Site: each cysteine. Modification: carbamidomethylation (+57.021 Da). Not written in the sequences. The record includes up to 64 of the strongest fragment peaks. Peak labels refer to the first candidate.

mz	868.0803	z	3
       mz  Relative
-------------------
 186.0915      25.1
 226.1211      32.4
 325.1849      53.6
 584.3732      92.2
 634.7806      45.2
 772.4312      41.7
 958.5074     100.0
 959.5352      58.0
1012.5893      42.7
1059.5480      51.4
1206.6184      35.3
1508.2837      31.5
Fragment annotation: int PQV 325.1849, y5 584.3732, y9 958.5074, y10 1059.5480, y11 1206.6184
Top hit: VAAQNCYFENAGAFTGETSPQVLK
Conf.: 0.60
Could also be: n/a
Neutral mass: 2601.219 Da

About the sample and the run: Organisms in this study: Streptococcus pneumoniae TIGR4 and Streptococcus pneumoniae D39. Recorded for this sample: strain: D39; genotype: wild type; material: cell lysate; extract: size-exclusion fractions 4-5, >10 kDa, SDS-PAGE band. Proteins were cut into peptides with trypsin. MS/MS acquired on Q Exactive HF.